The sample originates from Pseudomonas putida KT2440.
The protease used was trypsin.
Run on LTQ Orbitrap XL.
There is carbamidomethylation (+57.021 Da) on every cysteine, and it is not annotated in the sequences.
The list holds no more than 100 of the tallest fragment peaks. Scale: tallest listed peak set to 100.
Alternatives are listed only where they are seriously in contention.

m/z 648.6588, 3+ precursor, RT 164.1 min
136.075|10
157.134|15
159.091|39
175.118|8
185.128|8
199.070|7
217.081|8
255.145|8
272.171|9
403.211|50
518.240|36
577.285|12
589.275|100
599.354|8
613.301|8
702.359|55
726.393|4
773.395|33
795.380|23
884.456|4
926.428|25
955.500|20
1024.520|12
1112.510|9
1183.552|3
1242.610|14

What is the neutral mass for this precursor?
A neutral mass of 1942.955 Da follows from (m/z − 1.00728) × 3.

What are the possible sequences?
YALHGALTGASEAIADMPR
ID confidence: secure
Runners-up: none close

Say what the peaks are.
mz,ion
136.075,Imm-Y
157.134,internal-AL-CO
175.118,y1
185.128,internal-AL
199.070,internal-SE-H2O
217.081,internal-SE
255.145,y2-NH3
272.171,y2
403.211,y3
518.240,y4
577.285,b12-H2O(2+)
589.275,y5
613.301,b6
702.359,y6
726.393,b7
773.395,y7
884.456,b9
955.500,b10
1024.520,b11-H2O
1242.610,b13